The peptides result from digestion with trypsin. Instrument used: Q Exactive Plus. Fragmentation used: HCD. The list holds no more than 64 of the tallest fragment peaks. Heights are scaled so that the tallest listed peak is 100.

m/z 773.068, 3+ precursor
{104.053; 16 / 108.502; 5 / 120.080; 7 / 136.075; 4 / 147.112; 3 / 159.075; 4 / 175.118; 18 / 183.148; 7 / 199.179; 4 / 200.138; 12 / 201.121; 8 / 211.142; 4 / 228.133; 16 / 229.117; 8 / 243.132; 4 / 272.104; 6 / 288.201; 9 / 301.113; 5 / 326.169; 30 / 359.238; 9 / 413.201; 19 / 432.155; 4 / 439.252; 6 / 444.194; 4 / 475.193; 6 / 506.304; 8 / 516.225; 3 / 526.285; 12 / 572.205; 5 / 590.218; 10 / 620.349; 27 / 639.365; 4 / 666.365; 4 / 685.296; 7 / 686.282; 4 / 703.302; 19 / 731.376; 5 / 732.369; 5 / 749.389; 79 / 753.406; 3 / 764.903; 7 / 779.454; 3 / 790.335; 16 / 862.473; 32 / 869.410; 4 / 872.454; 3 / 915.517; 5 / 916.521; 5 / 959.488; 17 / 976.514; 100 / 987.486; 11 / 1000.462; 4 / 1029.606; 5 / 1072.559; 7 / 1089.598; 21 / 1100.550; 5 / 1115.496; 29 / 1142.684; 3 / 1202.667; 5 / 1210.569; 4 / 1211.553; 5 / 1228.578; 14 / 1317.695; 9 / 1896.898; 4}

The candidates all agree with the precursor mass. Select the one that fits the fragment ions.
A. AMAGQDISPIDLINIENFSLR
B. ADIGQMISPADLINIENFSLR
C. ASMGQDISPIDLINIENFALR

Answer: C

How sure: 99%
Fragment assignments: 976.514 y8 | 749.389 y6 | 862.473 y7 | 326.169 int(PID) | 1115.496 b11 | 620.349 y5 | 1089.598 y9 | 703.302 b7 | 413.201 int(DISP) | 175.118 y1 | 959.488 y8-17 | 790.335 b8 | 104.053 imm(M) | 228.133 int(IN) | 1228.578 b12 | 200.138 int(IN-28) | 590.218 b6 | 1317.695 y11 | 288.201 y2 | 359.238 y3 | 229.117 int(DI) | 201.121 int(IS) | 506.304 y4 | 685.296 b7-18 | 120.080 imm(F) | 183.148 int(PI-28) | 272.104 b3-18 | 439.252 int(PIDL) | 475.193 b5 | 301.113 int(GQD) | 732.369 y6-17 | 572.205 b6-18 | 1211.553 b12-17 | 731.376 y6-18 | 1000.462 b10 | 159.075 b2 | 686.282 b7-17 | 211.142 int(PI) | 1210.569 b12-18 | 243.132 int(IE) | 432.155 int(MGQD)